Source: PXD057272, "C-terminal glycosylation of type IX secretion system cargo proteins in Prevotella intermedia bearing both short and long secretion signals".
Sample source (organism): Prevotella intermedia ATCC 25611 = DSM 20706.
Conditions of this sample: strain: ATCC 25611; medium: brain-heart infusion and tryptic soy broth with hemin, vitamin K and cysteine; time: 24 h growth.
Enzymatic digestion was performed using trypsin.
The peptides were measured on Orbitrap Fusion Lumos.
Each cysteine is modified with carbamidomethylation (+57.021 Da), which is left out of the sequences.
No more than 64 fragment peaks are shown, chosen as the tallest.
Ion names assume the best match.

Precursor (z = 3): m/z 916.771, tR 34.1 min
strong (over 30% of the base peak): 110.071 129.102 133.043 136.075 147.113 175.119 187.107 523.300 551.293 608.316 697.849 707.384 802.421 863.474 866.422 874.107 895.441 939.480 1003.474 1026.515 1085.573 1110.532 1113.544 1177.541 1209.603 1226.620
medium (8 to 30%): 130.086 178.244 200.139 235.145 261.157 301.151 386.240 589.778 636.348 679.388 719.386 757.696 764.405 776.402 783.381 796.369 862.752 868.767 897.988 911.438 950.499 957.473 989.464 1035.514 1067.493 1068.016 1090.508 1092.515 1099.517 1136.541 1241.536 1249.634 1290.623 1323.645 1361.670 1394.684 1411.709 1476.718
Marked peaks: 110.071 -> immonium H, 133.043 -> immonium C(cam), 175.119 -> y1, 187.107 -> b2, 301.151 -> b4, 523.300 -> a6, 551.293 -> b6, 608.316 -> b7, 636.348 -> y5, 679.388 -> a8, 697.849 -> b15++, 707.384 -> b8, 719.386 -> y6-CH4SO, 764.405 -> b9, 783.381 -> y6, 863.474 -> b10, 866.422 -> y7-CH4SO, 895.441 -> precursor-CH4SO+++, 950.499 -> b11, 1003.474 -> y8-CH4SO, 1090.508 -> y20-H2O++, 1092.515 -> b12-H2O, 1099.517 -> y20++, 1110.532 -> b12, 1177.541 -> y10-CH4SO, 1209.603 -> b13, 1241.536 -> y10, 1290.623 -> y11-CH4SO, 1323.645 -> b14, 1361.670 -> y12-CH4SO, 1394.684 -> b15
Best candidate: VSGGLHGVGVSCVNALSSHM(+15.99)M(+15.99)SQVFR - 99%
Molecular formula: C114H186N36O37S3 | Intensity explained: 51% | Bond coverage: 16 of 25 | Organism: Prevotella intermedia | Order taken from the database: V1-S2, L5-H6, S17-M20, S22-F25